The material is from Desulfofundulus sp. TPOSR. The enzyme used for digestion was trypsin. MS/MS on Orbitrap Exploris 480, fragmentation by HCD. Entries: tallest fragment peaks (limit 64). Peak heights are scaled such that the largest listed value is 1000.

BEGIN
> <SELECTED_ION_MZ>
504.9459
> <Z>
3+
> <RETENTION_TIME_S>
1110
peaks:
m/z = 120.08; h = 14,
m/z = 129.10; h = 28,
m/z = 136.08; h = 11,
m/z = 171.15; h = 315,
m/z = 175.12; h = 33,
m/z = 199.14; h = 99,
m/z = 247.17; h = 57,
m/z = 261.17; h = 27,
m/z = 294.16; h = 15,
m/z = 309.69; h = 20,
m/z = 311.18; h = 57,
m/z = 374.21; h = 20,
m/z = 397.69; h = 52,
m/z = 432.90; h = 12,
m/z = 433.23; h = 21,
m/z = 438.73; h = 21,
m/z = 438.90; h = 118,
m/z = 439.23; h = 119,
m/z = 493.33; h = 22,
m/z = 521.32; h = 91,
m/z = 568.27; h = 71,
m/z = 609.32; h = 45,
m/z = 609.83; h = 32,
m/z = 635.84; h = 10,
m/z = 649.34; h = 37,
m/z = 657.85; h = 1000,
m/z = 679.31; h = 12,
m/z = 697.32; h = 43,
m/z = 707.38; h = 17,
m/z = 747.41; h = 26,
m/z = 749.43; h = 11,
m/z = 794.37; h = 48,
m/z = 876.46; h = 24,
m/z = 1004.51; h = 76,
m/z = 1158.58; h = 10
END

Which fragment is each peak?
Imm-Y (136.08), a2 (171.15), y1 (175.12), b2 (199.14), int PGR (311.18), y6^2+ (397.69), y11^3+ (438.90), y3 (439.23), int PGRPI (521.32), y4 (568.27), y10^2+ (609.32), y11-NH3^2+ (649.34), y11^2+ (657.85), y5-H2O (679.31), y5 (697.32), y12^2+ (707.38), y6 (794.37), y8 (1004.51)

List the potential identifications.
VVPGRPIPEEYTR
Reliability: confident, 99%